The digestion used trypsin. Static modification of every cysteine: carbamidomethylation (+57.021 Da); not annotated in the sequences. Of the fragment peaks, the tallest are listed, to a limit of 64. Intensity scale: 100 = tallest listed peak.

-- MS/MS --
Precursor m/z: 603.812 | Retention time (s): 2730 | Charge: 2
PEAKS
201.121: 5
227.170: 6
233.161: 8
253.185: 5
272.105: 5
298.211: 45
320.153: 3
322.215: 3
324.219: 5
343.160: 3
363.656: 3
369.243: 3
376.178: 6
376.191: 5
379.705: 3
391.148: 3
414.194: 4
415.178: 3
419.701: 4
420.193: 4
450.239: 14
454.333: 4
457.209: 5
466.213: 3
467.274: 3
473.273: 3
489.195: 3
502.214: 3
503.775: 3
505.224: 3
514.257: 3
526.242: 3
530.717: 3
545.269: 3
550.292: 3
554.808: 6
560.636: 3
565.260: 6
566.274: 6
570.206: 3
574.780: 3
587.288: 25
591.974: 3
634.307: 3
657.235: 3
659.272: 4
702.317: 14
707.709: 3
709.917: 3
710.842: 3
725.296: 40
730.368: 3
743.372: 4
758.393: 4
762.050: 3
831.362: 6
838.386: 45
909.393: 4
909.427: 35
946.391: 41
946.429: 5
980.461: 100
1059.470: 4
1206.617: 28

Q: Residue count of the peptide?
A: 11 amino acid residues.

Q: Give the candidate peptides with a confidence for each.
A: IIAALCDGAFR - 99%

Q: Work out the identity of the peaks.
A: 298.211 is b3 | 369.243 is b4 | 376.191 is y3-NH3 | 419.701 is y7(2+) | 450.239 is y4 | 725.296 is y6 | 838.386 is y7 | 909.427 is y8 | 980.461 is y9

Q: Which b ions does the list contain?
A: b3 and b4.

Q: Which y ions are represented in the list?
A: y4, y6, y7, y8 and y9.

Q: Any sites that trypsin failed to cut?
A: No.

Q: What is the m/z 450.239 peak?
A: The peak at m/z 450.239 is y4: the last 4 residues (GAFR), charge 1+.